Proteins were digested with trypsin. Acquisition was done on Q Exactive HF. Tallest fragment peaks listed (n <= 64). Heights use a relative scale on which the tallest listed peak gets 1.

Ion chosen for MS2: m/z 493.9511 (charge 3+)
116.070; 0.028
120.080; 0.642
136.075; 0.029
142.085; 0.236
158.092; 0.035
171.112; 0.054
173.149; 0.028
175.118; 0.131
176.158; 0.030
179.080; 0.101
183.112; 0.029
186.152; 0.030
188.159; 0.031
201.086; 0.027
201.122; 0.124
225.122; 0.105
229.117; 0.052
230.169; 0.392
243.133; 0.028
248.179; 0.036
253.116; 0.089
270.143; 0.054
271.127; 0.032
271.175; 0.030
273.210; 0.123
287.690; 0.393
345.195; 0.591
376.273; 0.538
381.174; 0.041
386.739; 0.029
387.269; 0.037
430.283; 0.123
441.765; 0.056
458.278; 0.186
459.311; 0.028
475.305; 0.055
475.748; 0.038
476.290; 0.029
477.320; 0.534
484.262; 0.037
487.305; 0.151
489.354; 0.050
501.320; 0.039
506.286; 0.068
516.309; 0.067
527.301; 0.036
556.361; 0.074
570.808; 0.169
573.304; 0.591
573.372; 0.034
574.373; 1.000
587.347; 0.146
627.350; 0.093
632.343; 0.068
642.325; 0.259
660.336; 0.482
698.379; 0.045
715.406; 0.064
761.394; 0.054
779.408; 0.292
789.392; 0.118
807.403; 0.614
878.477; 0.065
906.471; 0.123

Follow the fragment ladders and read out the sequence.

Converting the precursor at m/z 493.9511 (3+) to neutral mass gives 1478.831 Da.

Starting from water plus a proton (19.018), the y series reads from the C-terminus:
y1 376.273: +357.255 = K(+229.16)
y2 477.320: +101.047 = T
y3 574.373: +97.053 = P
Difference between MH+ and the last y ion: 905.47 = residues not identified by this step

From a start of one proton (1.007), the b ions read from the N-terminal end:
b1 345.195: +344.188 = D with the terminal +229.16
b2 458.278: +113.083 = L/I
b3 573.304: +115.026 = D
b4 660.336: +87.032 = S
b5 807.403: +147.067 = F
b6 906.471: +99.068 = V
What is left from the last b ion to MH+ less water: 555.36 = residues not identified by this step

Matched to [TMT6plex]-DIDSFVPTK[TMT6plex], 1478.839 Da calc. Telling L from I takes more than these masses.

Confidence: 99%
Fragment ions:
mz,ion
120.080,immonium F
201.122,int. ID-CO
229.117,int. ID
230.169,cleaved tag
287.690,y(3)++
345.195,b(1)
376.273,y(1)
430.283,a(2)
458.278,b(2)
459.311,y(2)-H2O
477.320,y(2)
556.361,y(3)-H2O
573.304,b(3)
574.373,y(3)
632.343,a(4)
642.325,b(4)-H2O
660.336,b(4)
779.408,a(5)
789.392,b(5)-H2O
807.403,b(5)
878.477,a(6)
906.471,b(6)